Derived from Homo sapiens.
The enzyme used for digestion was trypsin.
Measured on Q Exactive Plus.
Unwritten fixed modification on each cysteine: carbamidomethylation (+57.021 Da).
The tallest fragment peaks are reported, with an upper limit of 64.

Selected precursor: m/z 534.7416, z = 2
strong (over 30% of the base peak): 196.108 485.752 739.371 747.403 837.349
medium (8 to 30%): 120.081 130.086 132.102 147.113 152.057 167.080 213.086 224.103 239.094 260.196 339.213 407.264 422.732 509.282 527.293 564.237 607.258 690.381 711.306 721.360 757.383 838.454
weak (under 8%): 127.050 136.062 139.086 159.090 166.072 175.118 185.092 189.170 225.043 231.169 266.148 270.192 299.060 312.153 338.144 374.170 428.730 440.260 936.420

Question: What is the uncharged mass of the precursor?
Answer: With 1.00728 as the proton mass, (m/z − 1.00728) × 2 = 1067.469 Da.

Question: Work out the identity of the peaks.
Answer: y1 at 147.113, y2 at 260.196, y3 at 407.264, y6 at 690.381, y7 at 747.403, y8^2 at 422.732, y1-NH3 at 130.086, b2-H3PO4 at 127.050, b3-H3PO4 at 224.103, b5-H3PO4 at 338.144, b7-H3PO4 at 564.237, b8-H3PO4 at 711.306, precursor-H3PO4^2 at 485.752, int. PEF at 374.170, Imm-F at 120.081

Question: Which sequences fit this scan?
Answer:
1. GS[+79.9663]PGGPEFLK (secure)